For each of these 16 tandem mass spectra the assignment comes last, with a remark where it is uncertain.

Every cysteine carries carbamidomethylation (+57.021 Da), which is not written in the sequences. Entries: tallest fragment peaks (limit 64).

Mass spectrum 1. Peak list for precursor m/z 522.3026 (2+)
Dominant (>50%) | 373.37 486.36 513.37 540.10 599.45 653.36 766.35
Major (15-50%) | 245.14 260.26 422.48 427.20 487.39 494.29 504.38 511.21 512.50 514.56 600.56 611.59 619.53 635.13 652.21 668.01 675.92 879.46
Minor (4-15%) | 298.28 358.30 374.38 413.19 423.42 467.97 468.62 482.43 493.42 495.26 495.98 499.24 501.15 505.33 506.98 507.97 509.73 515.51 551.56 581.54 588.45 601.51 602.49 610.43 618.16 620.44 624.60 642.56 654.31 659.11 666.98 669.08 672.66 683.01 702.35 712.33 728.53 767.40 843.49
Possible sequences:
  EADEIIILK (99%)
Chemical formula: C47H82N10O16
Error: -0.4 ppm
Annotation:
precursor-H2O 2+: 513.37
y4: 486.36
b6-H2O: 653.36
y3: 373.37
b7-H2O: 766.35
y5: 599.45
y2: 260.26
b8-H2O: 879.46
b4-H2O: 427.20
y4 13C: 487.39
y7 2+: 422.48
y5 13C: 600.56
y7: 843.49
b3-H2O: 298.28
y6: 728.53
b6-H2O 13C: 654.31
b7-H2O 13C: 767.40
y5-H2O: 581.54
y3 13C: 374.38

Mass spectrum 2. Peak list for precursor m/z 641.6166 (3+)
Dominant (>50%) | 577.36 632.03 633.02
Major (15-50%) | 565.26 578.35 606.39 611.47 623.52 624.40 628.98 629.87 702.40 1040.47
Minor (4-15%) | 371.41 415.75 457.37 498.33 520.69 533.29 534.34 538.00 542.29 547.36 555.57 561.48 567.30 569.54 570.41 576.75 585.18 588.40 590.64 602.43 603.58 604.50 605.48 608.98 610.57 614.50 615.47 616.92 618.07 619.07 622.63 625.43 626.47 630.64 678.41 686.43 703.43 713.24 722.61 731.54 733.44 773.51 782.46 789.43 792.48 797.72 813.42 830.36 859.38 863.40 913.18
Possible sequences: unknown

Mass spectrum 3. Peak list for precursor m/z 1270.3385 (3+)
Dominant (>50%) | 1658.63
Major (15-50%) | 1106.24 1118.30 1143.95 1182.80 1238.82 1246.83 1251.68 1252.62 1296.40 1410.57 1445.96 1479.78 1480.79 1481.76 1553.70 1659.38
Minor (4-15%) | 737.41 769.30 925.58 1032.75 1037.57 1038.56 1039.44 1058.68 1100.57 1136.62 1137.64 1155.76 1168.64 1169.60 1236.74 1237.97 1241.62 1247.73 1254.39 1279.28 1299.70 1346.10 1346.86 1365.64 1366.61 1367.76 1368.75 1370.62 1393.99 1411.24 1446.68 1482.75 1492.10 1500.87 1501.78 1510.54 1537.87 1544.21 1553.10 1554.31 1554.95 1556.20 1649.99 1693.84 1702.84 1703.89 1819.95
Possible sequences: unidentified

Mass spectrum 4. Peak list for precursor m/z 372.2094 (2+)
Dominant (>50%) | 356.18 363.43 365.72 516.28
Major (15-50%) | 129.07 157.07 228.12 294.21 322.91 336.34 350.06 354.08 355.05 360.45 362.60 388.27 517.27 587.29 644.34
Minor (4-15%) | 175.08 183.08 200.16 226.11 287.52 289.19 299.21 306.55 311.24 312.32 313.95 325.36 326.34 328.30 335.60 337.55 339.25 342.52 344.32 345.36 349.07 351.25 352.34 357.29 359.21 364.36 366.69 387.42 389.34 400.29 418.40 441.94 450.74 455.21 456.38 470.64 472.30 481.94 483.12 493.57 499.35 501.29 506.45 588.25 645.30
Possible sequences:
  VGAQVNR (90%)
Chemical formula: C30H54N12O10
Error: -5.8 ppm
Annotation:
y4: 516.28
precursor-H2O 2+: 363.43
b4: 356.18
y6: 644.34
y3: 388.27
y6 2+: 322.91
y5: 587.29
a2: 129.07
y4 13C: 517.27
b3: 228.12
y5 2+: 294.21
b2: 157.07
y2: 289.19
y6 13C: 645.30
y1: 175.08
y5 13C: 588.25
b4 13C: 357.29
b4-NH3: 339.25
b5: 455.21
a3: 200.16
y3 13C: 389.34

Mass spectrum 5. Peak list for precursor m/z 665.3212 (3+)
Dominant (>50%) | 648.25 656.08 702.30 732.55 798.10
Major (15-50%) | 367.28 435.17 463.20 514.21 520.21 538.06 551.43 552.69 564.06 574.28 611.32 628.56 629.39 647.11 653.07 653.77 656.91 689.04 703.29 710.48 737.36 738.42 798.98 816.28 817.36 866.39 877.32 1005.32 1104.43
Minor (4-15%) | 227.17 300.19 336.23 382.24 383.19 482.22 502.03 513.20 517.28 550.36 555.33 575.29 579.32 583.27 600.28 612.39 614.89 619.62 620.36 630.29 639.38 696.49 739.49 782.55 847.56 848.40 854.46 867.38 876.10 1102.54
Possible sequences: not identified

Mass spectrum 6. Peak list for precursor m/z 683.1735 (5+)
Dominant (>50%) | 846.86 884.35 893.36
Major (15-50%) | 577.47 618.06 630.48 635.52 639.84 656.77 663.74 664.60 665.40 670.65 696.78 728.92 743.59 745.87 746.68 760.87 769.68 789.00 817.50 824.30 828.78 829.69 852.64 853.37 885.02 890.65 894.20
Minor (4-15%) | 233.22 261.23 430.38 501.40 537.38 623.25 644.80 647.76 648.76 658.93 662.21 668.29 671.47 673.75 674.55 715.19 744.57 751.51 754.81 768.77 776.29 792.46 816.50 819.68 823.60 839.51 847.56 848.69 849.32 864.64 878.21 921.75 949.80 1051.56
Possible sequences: not identified

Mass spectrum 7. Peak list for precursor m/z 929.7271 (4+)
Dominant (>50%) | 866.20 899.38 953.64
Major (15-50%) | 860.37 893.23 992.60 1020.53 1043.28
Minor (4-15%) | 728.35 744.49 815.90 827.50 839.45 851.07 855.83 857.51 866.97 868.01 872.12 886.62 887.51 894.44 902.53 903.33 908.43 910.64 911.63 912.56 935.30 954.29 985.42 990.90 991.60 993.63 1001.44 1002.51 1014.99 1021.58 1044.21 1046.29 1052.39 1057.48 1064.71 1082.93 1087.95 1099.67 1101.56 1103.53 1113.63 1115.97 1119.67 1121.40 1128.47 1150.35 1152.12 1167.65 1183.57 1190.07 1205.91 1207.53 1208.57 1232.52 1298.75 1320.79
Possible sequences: not identified

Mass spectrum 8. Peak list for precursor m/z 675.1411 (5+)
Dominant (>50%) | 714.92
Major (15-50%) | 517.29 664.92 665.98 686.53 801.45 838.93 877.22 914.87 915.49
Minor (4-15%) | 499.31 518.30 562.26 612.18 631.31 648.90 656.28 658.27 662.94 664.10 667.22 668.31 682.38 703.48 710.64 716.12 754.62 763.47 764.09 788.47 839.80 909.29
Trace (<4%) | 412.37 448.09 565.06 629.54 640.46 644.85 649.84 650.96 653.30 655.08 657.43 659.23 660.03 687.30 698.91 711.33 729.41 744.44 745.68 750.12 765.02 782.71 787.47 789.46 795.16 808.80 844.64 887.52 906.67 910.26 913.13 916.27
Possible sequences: unknown

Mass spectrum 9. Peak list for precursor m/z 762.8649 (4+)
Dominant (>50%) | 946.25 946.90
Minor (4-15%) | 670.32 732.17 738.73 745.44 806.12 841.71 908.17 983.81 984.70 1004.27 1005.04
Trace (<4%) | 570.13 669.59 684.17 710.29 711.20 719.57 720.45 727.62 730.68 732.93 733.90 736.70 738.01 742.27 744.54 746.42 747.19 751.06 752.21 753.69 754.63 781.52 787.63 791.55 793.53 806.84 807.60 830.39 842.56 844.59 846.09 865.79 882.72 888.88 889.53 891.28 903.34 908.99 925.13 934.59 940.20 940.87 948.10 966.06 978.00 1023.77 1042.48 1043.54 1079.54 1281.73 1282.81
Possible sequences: no peptide assigned

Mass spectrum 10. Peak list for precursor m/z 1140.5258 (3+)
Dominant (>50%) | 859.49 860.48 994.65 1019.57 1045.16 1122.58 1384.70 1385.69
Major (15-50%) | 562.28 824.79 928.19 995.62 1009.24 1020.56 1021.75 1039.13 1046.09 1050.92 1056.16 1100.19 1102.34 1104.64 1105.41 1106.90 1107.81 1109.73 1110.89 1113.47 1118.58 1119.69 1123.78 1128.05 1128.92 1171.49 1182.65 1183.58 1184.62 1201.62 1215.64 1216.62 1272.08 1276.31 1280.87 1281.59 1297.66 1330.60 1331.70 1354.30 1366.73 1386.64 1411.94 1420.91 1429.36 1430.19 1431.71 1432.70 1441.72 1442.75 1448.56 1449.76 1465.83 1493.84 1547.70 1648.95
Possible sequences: no peptide assigned

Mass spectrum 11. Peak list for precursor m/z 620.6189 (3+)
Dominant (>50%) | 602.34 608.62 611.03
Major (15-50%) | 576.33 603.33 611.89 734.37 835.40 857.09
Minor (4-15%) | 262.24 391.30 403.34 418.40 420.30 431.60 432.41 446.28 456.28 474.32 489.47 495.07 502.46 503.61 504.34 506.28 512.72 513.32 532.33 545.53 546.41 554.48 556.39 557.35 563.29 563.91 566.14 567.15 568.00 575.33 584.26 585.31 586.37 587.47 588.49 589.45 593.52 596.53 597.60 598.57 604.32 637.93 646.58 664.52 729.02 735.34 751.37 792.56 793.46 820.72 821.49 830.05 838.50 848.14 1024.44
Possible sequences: not identified

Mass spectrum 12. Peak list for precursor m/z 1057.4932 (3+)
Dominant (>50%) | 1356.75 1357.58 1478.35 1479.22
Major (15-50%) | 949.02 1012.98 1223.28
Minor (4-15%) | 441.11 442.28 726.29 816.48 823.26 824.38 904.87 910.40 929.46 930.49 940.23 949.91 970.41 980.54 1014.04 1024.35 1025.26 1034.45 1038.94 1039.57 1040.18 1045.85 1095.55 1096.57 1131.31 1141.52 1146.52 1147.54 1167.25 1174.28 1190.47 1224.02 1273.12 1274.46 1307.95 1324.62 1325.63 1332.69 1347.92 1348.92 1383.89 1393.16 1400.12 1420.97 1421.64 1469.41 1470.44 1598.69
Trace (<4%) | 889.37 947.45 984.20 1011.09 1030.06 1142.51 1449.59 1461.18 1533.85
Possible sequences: no reliable match

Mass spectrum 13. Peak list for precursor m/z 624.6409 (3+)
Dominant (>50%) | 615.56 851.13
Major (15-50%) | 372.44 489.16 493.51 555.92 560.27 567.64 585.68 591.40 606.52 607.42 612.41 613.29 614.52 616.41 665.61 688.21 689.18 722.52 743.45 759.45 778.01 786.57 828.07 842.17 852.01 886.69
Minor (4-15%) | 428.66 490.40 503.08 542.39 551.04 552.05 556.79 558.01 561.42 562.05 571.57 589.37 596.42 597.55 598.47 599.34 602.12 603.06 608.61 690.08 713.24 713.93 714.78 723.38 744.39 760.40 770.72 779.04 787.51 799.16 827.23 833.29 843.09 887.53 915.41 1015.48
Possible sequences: no peptide assigned

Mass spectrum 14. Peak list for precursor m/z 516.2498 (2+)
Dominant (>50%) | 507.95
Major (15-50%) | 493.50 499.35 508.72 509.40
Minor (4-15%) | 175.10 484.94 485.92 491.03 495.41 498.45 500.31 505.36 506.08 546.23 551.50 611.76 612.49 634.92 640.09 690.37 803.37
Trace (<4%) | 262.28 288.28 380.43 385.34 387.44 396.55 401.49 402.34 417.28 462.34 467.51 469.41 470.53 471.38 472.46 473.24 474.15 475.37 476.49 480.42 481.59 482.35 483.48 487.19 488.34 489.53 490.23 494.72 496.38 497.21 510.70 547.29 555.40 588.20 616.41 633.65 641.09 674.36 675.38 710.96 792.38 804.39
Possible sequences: none found

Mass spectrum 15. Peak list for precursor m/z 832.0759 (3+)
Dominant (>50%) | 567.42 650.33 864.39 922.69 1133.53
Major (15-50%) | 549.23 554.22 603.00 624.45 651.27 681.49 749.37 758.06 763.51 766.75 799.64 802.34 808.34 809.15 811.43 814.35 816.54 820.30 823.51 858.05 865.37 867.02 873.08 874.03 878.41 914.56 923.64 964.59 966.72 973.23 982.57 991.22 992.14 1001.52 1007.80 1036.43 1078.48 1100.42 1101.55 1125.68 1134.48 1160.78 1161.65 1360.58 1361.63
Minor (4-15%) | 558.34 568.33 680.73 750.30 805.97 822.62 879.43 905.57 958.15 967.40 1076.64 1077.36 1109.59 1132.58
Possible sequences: no peptide assigned

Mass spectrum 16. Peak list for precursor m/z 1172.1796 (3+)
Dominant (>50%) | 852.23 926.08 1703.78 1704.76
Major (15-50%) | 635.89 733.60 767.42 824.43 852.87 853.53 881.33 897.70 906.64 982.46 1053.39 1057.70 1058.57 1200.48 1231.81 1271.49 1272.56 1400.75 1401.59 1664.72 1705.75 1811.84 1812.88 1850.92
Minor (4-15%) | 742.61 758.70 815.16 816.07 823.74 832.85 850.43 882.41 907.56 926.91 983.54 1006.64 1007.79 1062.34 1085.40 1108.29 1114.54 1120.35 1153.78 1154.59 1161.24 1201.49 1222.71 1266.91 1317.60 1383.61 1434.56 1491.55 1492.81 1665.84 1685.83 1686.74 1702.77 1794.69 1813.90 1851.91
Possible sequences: unknown

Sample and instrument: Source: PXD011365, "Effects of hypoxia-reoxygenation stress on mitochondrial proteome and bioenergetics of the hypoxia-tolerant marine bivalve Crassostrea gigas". Species: Magallana gigas. Digestion was done with trypsin. MS2 resolution: low (0.5 m/z tolerance).